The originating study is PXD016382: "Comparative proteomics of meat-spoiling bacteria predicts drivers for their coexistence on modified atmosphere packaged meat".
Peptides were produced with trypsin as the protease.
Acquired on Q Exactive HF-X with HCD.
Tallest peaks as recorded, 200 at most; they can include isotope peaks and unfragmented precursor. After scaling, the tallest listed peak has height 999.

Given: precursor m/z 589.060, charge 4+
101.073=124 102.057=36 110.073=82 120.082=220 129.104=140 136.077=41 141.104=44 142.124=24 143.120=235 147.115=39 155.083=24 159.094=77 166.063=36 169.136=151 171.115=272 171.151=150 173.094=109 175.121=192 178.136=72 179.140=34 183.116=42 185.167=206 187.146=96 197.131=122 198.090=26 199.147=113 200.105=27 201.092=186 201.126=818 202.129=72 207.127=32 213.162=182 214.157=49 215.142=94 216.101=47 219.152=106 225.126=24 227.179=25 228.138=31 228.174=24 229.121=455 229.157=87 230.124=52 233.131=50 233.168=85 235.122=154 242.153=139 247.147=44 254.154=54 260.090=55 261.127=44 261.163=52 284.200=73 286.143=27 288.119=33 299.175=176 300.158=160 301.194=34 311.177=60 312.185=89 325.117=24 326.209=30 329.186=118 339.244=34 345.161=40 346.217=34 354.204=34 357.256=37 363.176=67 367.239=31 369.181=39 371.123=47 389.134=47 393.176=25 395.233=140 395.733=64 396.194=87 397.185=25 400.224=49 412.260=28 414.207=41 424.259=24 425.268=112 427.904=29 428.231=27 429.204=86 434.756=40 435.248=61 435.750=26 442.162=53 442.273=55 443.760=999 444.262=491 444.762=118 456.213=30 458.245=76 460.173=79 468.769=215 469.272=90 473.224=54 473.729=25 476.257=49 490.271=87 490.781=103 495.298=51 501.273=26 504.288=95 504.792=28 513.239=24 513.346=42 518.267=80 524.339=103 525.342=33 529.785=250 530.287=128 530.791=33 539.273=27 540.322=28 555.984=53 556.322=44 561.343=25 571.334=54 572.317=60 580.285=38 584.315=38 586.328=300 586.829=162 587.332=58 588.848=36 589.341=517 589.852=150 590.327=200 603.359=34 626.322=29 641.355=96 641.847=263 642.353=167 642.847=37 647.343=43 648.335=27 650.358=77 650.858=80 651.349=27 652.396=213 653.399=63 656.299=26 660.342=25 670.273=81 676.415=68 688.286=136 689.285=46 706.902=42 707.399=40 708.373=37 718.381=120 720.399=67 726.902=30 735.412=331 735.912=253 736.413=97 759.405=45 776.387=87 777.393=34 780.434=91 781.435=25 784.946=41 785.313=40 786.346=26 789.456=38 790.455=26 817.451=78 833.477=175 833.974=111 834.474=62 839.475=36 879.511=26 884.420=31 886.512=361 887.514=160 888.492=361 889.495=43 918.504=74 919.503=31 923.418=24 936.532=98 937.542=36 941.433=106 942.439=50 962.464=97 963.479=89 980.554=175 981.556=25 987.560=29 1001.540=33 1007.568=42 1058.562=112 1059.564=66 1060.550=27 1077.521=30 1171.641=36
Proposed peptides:
1. DLAESGDPVGLQIGDPHQVIHR (99%)
Chemical formula: C101H161N31O34
Calculated mass: 2352.1822 Da
Bonds covered: 18 of 21
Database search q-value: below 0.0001
From protein: GTP cyclohydrolase 1 type 2 homolog (C122C_1196, A0A9Q3SVF8)
Location: 18-39
Protein's organism: Leuconostoc gasicomitatum
Observed mass: 2352.211 Da
Assignments:
101.073 immonium Q
102.057 immonium E
110.073 immonium H
143.120 internal GL-28
169.136 internal PV-28
171.115 internal GL
173.094 internal AE-28
175.121 y1
185.167 internal VI-28
197.131 internal PV
201.092 internal AE
201.126 a2
202.129 a2+i
207.127 internal PH-28
213.162 internal VI
214.157 internal LQ-28
228.138 internal QV
229.121 b2
230.124 b2+i
235.122 internal PH
242.153 internal LQ
254.154 internal PVG
260.090 internal SGD
286.143 internal IGD
299.175 internal GLQ
300.158 b3
312.185 y2
367.239 internal PVGL
369.181 internal GDPV
389.134 internal ESGD
395.233 y6^2
395.733 y6^2+i
412.260 internal GLQI
414.207 internal QIGD
425.268 y3
429.204 b4
435.248 y7-17^2
435.750 y7-17^2+i
443.760 y7^2
444.262 y7^2+i
444.762 y7^2+2i
495.298 internal PVGLQ
501.273 y8^2
524.339 y4
525.342 y4+i
529.785 y9^2
530.287 y9^2+i
530.791 y9^2+2i
555.984 y15^3
556.322 y15^3+i
586.328 y10^2
586.829 y10^2+i
587.332 y10^2+2i
641.355 y11-18^2
641.847 y11-17^2
642.353 y11-17^2+i
650.358 y11^2
650.858 y11^2+i
652.396 y5
653.399 y5+i
670.273 b7-18
688.286 b7
689.285 b7+i
706.902 y12^2
707.399 y12^2+i
726.902 y13-17^2
735.412 y13^2
735.912 y13^2+i
736.413 y13^2+2i
784.946 y14^2
789.456 y6
790.455 y6+i
833.477 y15^2
833.974 y15^2+i
834.474 y15^2+2i
886.512 y7
887.514 y7+i
923.418 b10-18
941.433 b10
942.439 b10+i
1001.540 y8
1058.562 y9
1059.564 y9+i
1171.641 y10